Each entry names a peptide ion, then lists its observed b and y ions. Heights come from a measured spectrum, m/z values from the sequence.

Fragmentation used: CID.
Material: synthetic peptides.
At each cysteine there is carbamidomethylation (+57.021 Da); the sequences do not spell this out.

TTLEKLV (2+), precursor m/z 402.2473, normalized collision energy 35
118.086 2 y1
203.103 41 b2
231.170 2 y2
301.200 6 y5++
316.187 1 b3
343.708 3 b6++
351.723 4 y6++
359.265 5 y3
445.229 3 b4
488.308 19 y4
573.324 3 b5
601.392 100 y5
686.408 20 b6
702.440 3 y6

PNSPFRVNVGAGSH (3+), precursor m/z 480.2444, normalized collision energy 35
156.077 7 y1
186.087 2 y4++
212.103 31 b2
243.109 2 y2
264.132 2 y6++
299.135 17 b3
300.130 7 y3
350.182 4 b6++
370.688 3 y8++
371.167 6 y4
396.188 2 b4
399.716 9 b7++
428.189 41 y5
448.738 14 y9++
456.738 16 b8++
506.272 11 b9++
522.273 10 y10++
527.257 11 y6
534.783 4 b10++
543.256 2 b5
570.301 16 b11++
570.799 79 y11++
598.812 6 b12++
614.315 100 y12++
641.300 7 y7
642.328 9 b13++
671.337 79 y13++
699.357 2 b6
740.369 1 y8
798.426 2 b7
896.470 3 y9
912.469 1 b8

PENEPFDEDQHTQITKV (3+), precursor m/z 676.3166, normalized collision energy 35
227.103 8 b2
230.660 2 y4++
246.181 3 y2
341.146 10 b3
347.229 6 y3
413.743 3 y7++
460.313 16 y4
470.188 61 b4
477.772 9 y8++
535.285 4 y9++
567.241 9 b5
588.372 20 y5
599.807 19 y10++
657.320 10 y11++
689.419 12 y6
714.309 3 b6
720.289 5 b12++
730.854 8 y12++
779.381 100 y13++
784.318 9 b13++
826.478 14 y7
829.336 22 b7
840.860 17 b14++
843.902 9 y14++
891.384 31 b15++
900.924 74 y15++
954.537 4 y8
955.432 11 b16++
965.445 19 y16++
1069.564 4 y9
1073.406 15 b9
1338.523 2 b11
1439.571 2 b12
1557.754 4 y13
1781.761 1 b15

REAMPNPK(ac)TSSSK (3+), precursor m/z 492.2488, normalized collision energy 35
234.145 2 y2
293.144 3 b5++
321.177 4 y3
350.166 19 b6++
357.188 5 b3
388.711 100 y7++
398.692 1 b7++
408.209 6 y4
445.733 1 y8++
483.745 22 b8++
488.229 14 b4
509.257 16 y5
534.269 9 b9++
559.779 2 y10++
577.785 2 b10++
621.301 1 b11++
664.817 10 b12++
679.362 3 y6
699.324 53 b6
776.415 41 y7

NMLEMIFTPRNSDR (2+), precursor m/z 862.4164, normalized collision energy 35
246.091 2 b2
359.175 23 b3
377.178 5 y3
423.215 6 y7++
488.217 26 b4
491.221 11 y4
496.749 3 y8++
553.291 10 y9++
617.310 5 b10++
619.258 87 b5
647.322 3 y5
674.331 18 b11++
683.333 11 y11++
717.847 6 b12++
732.342 18 b6
739.875 15 y12++
744.375 11 y6
775.361 8 b13++
805.395 21 y13++
845.422 69 y7
879.410 5 b7
980.458 5 b8
992.491 6 y8
1077.511 3 b9
1105.575 5 y9
1233.612 10 b10
1236.615 5 y10
1347.655 6 b11
1365.658 6 y11
1549.714 100 b13

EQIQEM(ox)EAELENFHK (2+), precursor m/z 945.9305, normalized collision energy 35
284.172 6 y2
371.193 12 b3
431.240 12 y3
494.248 3 y8++
499.251 12 b4
545.283 31 y4
628.294 12 b5
674.326 34 y5
696.809 3 y11++
760.838 31 y12++
775.329 12 b6
787.410 72 y6
817.380 91 y13++
872.878 56 b14++
881.409 100 y14++
904.372 16 b7
916.452 53 y7
975.409 9 b8
987.489 47 y8
1104.451 19 b9
1116.532 41 y9
1217.535 19 b10
1263.567 44 y10
1346.578 12 b11
1392.610 56 y11
1460.621 9 b12
1520.669 22 y12
1607.689 9 b13
1633.753 3 y13
1744.748 9 b14